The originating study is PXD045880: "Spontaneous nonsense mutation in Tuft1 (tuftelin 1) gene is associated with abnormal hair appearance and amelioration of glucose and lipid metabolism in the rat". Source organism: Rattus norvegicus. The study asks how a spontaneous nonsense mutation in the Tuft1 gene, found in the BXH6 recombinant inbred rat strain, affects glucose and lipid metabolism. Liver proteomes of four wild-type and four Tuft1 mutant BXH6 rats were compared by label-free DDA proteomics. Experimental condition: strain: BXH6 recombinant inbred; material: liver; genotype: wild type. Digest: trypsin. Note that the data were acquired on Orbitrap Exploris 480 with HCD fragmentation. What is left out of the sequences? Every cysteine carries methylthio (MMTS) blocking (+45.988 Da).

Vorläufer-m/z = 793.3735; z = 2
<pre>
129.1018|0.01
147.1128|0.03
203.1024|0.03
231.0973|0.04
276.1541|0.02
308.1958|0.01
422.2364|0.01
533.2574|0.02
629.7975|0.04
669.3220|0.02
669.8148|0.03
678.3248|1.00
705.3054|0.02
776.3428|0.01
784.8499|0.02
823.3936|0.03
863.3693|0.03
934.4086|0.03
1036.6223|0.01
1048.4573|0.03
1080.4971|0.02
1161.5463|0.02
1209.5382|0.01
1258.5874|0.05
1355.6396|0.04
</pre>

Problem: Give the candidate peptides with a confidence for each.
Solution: TEPPLNASAGDQEEK
Estimated confidence: almost certain

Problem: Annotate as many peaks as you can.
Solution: 147.1128 -> y1 +K; 276.1541 -> y2 +E; 533.2574 -> y4 +QE; 705.3054 -> y6 +GD; 776.3428 -> y7 +A; 863.3693 -> y8 +S; 934.4086 -> y9 +A; 1048.4573 -> y10 +N; 1161.5463 -> y11 +L; 1258.5874 -> y12 +P; 629.7975 -> y12++; 1355.6396 -> y13 +P; 678.3248 -> y13++; 231.0973 -> b2 +TE; 129.1018 -> y1-H2O; 669.3220 -> y13-H2O++; 669.8148 -> y13-NH3++; 203.1024 -> a2; 784.8499 -> p-NH3++; 308.1958 -> internal-PPL; 422.2364 -> internal-PPLN

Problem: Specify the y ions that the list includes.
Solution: y1, y2, y4, y6, y7, y8, y9, y10, y11, y12 and y13.

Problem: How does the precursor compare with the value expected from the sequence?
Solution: m/z (calc) = 793.3706; error = +3.6 ppm.

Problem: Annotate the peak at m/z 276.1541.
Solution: m/z 276.1541 is y2: the last 2 residues (EK), charge 1+.

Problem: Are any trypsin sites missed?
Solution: No missed sites.